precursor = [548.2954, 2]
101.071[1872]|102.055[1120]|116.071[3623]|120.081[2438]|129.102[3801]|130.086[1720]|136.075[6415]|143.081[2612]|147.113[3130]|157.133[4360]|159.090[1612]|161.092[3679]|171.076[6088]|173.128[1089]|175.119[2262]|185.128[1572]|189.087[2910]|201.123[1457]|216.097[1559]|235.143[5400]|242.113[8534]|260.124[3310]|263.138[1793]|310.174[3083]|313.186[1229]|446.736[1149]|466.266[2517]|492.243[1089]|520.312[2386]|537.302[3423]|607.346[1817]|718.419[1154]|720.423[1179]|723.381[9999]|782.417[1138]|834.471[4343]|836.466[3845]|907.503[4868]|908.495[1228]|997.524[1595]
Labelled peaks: y1-H2O = 129.102 | y1-NH3 = 130.086 | Y immonium = 136.075 | y1 = 147.113 | internal-AI-CO = 157.133 | W immonium = 159.090 | a2 = 161.092 | b2-H2O = 171.076 | internal-AI = 185.128 | b2 = 189.087 | b3-H2O = 242.113 | b3 = 260.124 | y2 = 310.174 | y4 = 466.266 | y5 = 537.302 | y6 = 723.381 | y7 = 836.466 | y8 = 907.503
Leading candidate: STAIWAGVYK, 0.99
Calculated mass: 1094.5760 Da; Mass error: +0.2 ppm; Backbone bonds with an ion: 7 of 9; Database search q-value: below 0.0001; Taxon: Marchantia polymorpha; Measured neutral mass: 1094.576 Da; Order not fixed by the main ion series: S1-T2, G7-V8
Apparently also in the isolation window: VYNISPYLK, charge 2, m/z 548.81; its peaks: b2 = 263.138 | y4 = 520.312 | y5 = 607.346 | y6 = 720.423 | y7 = 834.471

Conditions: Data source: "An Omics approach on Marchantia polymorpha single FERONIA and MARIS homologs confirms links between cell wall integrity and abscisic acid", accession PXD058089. The biological material was derived from Marchantia polymorpha. Conditions of this sample: run type: fraction series; material: thallus with rhizoids; pooled conditions: Tak-1, Tak-2, Mpfer-1, Mpmri-1; extract: strong cation exchange fractionation; fraction: SCX fraction 8. The digest was prepared with trypsin. Note that the data were acquired on Q Exactive Plus with HCD fragmentation.